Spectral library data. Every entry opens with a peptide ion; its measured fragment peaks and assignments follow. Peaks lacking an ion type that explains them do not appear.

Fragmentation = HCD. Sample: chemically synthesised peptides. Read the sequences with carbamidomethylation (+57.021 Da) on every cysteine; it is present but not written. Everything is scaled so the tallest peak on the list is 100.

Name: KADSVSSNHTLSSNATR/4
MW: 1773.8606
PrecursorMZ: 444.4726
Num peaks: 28
110.071 17 imm H
175.119 29 y1+
215.138 41 int. TL
276.166 80 y2+
347.203 100 y3+
384.188 47 b4-H2O+
402.198 76 b4+
461.246 64 y4+
501.267 43 b5+
505.239 47 b10-H2O++
514.244 61 b10++
531.252 24 y5-NH3+
548.279 35 y5+
561.784 24 b11-H2O++
570.787 30 b11++
585.780 14 y11-NH3++
594.294 16 y11++
605.295 54 b12-H2O++
614.303 38 b12++
618.282 22 y6-NH3+
628.804 24 y12-H2O++
629.296 78 y12-NH3++
635.312 17 y6+
637.808 73 y12++
648.816 30 b13-H2O++
649.310 17 b13-NH3++
657.817 19 b13++
714.839 16 b14++
Est. probability: 0.99

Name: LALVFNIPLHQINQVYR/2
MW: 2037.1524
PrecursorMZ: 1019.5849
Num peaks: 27
110.071 11 imm H
120.081 9 imm F
157.134 6 a2+
175.118 15 y1+
185.128 40 b2+
185.164 6 int. LV-CO
213.160 7 int. LV
262.118 15 int. FN
284.194 6 int. ALV
298.212 40 b3+
338.184 6 y2+
360.229 7 int. LVF
361.188 8 int. VFN
369.287 6 a4+
397.280 8 b4+
476.261 9 int. PLHQ
529.278 10 y8++
641.359 8 b6-NH3+
792.441 13 y6+
920.492 15 y7+
1057.551 18 y8+
1170.630 6 y9+
1171.637 7 y9+ isotope
1250.676 12 y10-NH3+
1267.691 100 y10+
1380.772 9 y11+
1494.822 9 y12+
Est. probability: 0.99